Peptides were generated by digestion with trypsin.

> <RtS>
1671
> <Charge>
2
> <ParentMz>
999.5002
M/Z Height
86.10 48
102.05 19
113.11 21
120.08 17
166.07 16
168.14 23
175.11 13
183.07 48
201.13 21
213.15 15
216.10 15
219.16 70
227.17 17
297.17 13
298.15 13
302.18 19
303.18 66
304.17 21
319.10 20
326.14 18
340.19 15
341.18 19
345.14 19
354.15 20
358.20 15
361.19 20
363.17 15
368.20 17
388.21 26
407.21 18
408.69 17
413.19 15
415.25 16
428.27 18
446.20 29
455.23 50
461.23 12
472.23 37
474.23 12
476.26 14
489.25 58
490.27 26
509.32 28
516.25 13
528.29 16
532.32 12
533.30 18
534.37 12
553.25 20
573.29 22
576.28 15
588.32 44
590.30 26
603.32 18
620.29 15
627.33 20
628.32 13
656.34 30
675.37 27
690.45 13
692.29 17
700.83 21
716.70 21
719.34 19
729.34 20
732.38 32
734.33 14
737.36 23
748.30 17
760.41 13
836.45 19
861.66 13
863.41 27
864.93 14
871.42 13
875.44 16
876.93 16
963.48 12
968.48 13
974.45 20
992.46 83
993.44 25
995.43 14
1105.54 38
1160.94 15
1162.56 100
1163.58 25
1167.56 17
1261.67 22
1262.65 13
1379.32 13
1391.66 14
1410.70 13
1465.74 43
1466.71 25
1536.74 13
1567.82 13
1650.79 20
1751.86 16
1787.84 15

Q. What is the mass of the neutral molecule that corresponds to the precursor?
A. Taking the proton mass 1.00728 off the m/z and then multiplying by 2 gives 1996.986 Da.

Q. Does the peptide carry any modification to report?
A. Nope.

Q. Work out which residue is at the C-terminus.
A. Arginine, R.

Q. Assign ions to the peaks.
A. 86.10 -> immonium L/I, 102.05 -> immonium E, 120.08 -> immonium F, 216.10 -> internal TGG, 219.16 -> a2, 303.18 -> y2, 304.17 -> internal GFV, 361.19 -> internal GFVG, 472.23 -> y3-17, 489.25 -> y3, 573.29 -> y10-17^2, 588.32 -> y4, 590.30 -> b7, 675.37 -> y5, 719.34 -> b8-18, 732.38 -> y6, 737.36 -> b8, 836.45 -> b9, 863.41 -> y7, 875.44 -> b10-18, 974.45 -> y8-18, 992.46 -> y8, 1105.54 -> y9, 1162.56 -> y10, 1163.58 -> y10 isotope, 1261.67 -> y11, 1391.66 -> y12-17, 1410.70 -> b15, 1465.74 -> y13, 1536.74 -> y14, 1650.79 -> y16, 1751.86 -> y17

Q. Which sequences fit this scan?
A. FVTGGAGFVGLEMGSVWQR (prob. 0.99)

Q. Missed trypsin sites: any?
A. It has none.

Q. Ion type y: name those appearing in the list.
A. y2, y3, y4, y5, y6, y7, y8, y9, y10, y11, y13, y14, y16 and y17.

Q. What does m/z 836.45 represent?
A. That peak, m/z 836.45, is b9: the first 9 residues (FVTGGAGFV), charge 1+.